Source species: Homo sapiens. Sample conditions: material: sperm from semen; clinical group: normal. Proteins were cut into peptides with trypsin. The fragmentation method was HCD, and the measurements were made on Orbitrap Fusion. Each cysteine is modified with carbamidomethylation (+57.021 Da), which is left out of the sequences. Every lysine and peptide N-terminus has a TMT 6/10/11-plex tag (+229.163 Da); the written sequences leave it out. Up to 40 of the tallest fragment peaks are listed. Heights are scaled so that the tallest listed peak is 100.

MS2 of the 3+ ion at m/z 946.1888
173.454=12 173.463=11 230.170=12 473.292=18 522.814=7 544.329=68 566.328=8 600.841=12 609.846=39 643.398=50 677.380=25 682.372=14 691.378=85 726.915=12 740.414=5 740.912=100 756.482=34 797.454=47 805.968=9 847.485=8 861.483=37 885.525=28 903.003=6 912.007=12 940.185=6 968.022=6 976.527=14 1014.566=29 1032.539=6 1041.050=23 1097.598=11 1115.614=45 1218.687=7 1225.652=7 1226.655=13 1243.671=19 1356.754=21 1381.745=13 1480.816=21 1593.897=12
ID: KQGGSQSSYVLQTEELVAN(-nh3)K
Confidence: 0.40
Not ruled out: -
Precursor neutral mass: 2835.545 Da
Explained peaks: 740.912 (b10²⁺), 691.378 (b9²⁺), 544.329 (y3), 643.398 (y4), 797.454 (b11²⁺), 1115.614 (y8), 609.846 (b8²⁺), 861.483 (b12²⁺), 756.482 (y5), 1014.566 (y7), 885.525 (y6), 1041.050 (b15²⁺), 1356.754 (y10), 1480.816 (b10), 1243.671 (y9), 473.292 (y2), 682.372 (b9-H2O²⁺), 976.527 (b14²⁺), 1226.655 (y9-NH3), 1381.745 (b9), 230.170 (intact tag), 1593.897 (b11), 912.007 (b13²⁺), 600.841 (b8-H2O²⁺), 1097.598 (b16²⁺), 566.328 (b7²⁺), 1218.687 (b8), 522.814 (b6²⁺), 1225.652 (y9-H2O), 903.003 (b13-H2O²⁺), 940.185 (precursor-H2O³⁺), 968.022 (b14-NH3²⁺), 1032.539 (b15-NH3²⁺)